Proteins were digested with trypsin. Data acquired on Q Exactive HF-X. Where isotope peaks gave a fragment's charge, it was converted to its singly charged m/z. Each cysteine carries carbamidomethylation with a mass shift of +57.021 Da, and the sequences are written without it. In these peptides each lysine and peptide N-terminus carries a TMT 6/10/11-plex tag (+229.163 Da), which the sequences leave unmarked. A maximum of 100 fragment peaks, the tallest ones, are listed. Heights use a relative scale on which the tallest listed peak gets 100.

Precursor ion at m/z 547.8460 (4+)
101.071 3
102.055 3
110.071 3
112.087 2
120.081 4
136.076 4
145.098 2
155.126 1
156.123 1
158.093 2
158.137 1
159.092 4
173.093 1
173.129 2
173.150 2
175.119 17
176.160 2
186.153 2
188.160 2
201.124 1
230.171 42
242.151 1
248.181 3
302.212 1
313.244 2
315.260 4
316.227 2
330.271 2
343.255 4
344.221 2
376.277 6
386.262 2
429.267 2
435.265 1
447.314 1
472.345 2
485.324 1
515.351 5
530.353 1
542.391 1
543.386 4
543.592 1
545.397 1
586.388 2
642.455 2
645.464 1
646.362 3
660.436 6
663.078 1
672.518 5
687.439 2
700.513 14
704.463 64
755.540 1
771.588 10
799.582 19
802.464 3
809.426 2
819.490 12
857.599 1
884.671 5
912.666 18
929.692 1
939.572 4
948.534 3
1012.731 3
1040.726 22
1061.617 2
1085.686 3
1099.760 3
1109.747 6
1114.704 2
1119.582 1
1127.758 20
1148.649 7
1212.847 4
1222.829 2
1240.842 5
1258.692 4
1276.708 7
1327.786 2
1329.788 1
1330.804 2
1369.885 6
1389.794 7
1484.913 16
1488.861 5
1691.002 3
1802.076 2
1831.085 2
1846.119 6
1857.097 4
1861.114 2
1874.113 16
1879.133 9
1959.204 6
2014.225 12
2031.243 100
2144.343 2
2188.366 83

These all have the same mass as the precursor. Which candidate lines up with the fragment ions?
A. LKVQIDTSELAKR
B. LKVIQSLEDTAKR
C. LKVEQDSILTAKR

B, which is LKVIQSLEDTAKR.

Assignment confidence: confident, 99%
Matched peaks: 175.119 y1 | 302.212 y3^2 | 704.463 y4 | 819.490 y5 | 948.534 y6 | 1061.617 y7 | 1148.649 y8 | 1276.708 y9 | 1389.794 y10 | 1488.861 y11 | 1846.119 y12 | 343.255 b1 | 700.513 b2 | 799.582 b3 | 912.666 b4 | 1040.726 b5 | 1127.758 b6 | 1240.842 b7 | 1369.885 b8 | 1484.913 b9 | 158.093 y1-NH3 | 515.351 y2-NH3 | 586.388 y3-NH3 | 687.439 y4-NH3 | 344.221 y4-NH3^2 | 802.464 y5-NH3 | 1258.692 y9-H2O | 1109.747 b6-H2O | 1222.829 b7-H2O | 315.260 a1 | 672.518 a2 | 771.588 a3 | 884.671 a4 | 1012.731 a5 | 1099.760 a6 | 1212.847 a7 | 543.592 p-NH3^4 | 2188.366 p | 145.098 int TA-CO | 173.093 int TA | 173.129 int SL-CO | 201.124 int SL | 242.151 int IQ | 530.353 int TAK | 101.071 Q immonium | 102.055 E immonium | 112.087 R-NH3 immonium | 230.171 whole tag